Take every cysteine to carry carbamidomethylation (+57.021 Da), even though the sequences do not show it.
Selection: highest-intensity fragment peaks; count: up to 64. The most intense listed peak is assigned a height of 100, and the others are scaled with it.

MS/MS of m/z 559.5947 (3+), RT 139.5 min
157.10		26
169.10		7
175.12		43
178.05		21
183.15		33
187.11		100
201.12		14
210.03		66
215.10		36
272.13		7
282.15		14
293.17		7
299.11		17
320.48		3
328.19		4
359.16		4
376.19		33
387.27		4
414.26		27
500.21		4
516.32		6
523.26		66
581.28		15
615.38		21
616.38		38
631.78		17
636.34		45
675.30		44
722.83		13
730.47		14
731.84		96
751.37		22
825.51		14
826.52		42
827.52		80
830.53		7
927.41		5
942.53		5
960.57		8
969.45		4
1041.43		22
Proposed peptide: DVLSGMGMLDIFSNR plus a sodium ion in place of a proton (+21.982 Da), site not determined
Certainty: fairly confident, 90%
Protein match: Thyroxine-binding globulin (LOC106580072, A0A1S3NL72)
Taxon: Salmo salar
Observed mass: 1675.762 Da
Peaks accounted for: 187.11: a2 | 731.84: y13++ | 523.26: y4 | 636.34: y5 | 675.30: y12++ | 175.12: y1 | 215.10: b2 | 376.19: y3 | 1041.43: b10 | 631.78: y11++ | 201.12: internal LS | 722.83: y13-H2O++ | 272.13: y2-NH3 | 328.19: b3 | 359.16: y3-NH3

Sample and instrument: Organism of origin: Salmo salar. Recorded for this sample: material: blood plasma. The sample was digested using trypsin. Run on Q Exactive.